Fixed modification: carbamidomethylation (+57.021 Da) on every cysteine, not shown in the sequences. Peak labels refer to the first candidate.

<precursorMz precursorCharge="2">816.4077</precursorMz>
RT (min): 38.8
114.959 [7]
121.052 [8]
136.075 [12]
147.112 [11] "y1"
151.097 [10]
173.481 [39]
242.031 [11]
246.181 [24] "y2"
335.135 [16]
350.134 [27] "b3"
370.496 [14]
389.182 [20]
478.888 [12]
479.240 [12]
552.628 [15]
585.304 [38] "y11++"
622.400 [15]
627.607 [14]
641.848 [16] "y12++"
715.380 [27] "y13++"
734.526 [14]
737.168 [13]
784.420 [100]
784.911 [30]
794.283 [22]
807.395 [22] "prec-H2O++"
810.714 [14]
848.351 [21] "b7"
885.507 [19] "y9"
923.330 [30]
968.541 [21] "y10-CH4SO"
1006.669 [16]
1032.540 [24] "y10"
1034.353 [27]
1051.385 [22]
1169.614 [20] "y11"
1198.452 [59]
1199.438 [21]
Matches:
- SDFIHM(ox)TPGVGLDVK [99%]
Modifications: oxidation on M6
Chemical formula: C72H114N18O23S
Monoisotopic mass: 1630.8025 Da
Precursor mass error: -1.0 ppm
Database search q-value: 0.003
Source protein: Orotidine 5'-phosphate decarboxylase (ura4, B6K3I0)
Precursor neutral mass: 1630.801 Da
Residues whose order the peaks leave open: S1-D2, P8-D13

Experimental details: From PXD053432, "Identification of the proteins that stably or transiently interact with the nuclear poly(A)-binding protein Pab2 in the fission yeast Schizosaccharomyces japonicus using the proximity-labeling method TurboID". Sample origin: Schizosaccharomyces japonicus. The sample: material: vegetative cells; genotype: parental strain (untagged); treatment: no bait (parental control); extract: streptavidin enrichment of biotinylated proteins. Cleaved with trypsin. The spectra come from Orbitrap Fusion, and fragmentation was by HCD.